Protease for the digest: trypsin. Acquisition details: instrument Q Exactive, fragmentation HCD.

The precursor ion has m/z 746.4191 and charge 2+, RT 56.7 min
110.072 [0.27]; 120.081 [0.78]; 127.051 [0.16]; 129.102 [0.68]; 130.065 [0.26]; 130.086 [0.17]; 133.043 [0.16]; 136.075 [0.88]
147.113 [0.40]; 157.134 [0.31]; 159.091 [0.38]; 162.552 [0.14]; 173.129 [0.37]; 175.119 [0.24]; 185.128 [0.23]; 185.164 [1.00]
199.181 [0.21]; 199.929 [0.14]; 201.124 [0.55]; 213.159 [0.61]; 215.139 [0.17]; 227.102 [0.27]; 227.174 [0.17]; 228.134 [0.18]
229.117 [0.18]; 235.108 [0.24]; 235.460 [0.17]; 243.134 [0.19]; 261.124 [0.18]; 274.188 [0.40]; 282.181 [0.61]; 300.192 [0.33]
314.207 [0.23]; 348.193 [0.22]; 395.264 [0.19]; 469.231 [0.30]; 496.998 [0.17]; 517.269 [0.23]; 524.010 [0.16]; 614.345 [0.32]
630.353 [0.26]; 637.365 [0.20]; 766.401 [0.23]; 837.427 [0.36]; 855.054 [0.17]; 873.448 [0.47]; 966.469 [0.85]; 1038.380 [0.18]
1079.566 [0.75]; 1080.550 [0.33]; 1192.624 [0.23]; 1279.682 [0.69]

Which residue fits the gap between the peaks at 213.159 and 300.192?
The interval measures 87.033 and matches serine (S), residue mass 87.032.

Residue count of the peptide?
The peptide is 13 residues long.

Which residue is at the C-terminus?
K, that is, lysine.

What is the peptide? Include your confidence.
VLSILEAEDYLVK
P(correct): 99%

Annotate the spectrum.
129.102 [y1-H2O] | 130.086 [y1-NH3] | 136.075 [imm Y] | 147.113 [y1] | 173.129 [internal LS-CO] | 185.164 [a2] | 199.181 [internal IL-CO] | 201.124 [internal LS] | 213.159 [b2] | 215.139 [internal LE-CO] | 227.174 [internal IL] | 243.134 [internal LE] | 282.181 [b3-H2O] | 300.192 [b3] | 314.207 [internal LSI] | 395.264 [b4-H2O] | 637.365 [y5] | 766.401 [y6] | 837.427 [y7] | 966.469 [y8] | 1079.566 [y9] | 1192.624 [y10] | 1279.682 [y11]